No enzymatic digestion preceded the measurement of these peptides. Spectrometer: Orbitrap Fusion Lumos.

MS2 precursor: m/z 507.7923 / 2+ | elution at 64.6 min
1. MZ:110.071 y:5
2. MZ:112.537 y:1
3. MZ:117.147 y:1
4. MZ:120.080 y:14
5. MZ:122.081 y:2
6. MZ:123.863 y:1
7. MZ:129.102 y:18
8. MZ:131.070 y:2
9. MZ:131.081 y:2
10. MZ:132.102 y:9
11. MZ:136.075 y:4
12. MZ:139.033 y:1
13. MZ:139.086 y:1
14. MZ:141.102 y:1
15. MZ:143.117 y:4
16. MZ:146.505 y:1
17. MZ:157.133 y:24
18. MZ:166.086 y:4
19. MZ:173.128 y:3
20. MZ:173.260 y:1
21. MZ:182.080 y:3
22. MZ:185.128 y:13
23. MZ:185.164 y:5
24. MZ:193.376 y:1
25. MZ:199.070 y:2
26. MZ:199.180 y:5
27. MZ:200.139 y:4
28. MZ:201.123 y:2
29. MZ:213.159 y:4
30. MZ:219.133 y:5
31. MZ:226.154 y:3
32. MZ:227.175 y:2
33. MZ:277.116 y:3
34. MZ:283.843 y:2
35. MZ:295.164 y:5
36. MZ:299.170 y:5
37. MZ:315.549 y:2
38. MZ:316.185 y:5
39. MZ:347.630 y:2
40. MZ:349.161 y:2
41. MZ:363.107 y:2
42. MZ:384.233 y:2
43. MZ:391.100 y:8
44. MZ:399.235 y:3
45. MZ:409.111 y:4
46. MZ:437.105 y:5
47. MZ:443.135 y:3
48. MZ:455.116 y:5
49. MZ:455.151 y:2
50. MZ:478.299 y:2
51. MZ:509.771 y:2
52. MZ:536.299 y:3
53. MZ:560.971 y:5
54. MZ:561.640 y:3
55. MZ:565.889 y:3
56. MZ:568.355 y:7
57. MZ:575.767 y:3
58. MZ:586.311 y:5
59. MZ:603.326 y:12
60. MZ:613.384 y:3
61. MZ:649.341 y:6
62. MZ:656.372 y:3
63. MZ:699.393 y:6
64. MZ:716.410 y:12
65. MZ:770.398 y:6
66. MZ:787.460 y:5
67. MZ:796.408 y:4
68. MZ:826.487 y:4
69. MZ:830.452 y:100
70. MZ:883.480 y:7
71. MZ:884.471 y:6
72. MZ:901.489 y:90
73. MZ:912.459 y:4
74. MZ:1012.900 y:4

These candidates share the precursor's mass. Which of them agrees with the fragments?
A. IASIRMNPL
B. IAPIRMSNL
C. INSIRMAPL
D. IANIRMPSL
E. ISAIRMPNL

It's D: IANIRMPSL. Counting the matched b and y ions gives 5 for A, 5 for B, 4 for C, 12 for D and 4 for E.

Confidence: 0.99
Labelled peaks:
830.452	y7
901.489	y8
157.133	a2
185.128	b2
603.326	y5
716.410	y6
132.102	y1
568.355	b5
883.480	b8
699.393	b6
219.133	y2
299.170	b3
316.185	y3
384.233	internal NIR
201.123	y2-H2O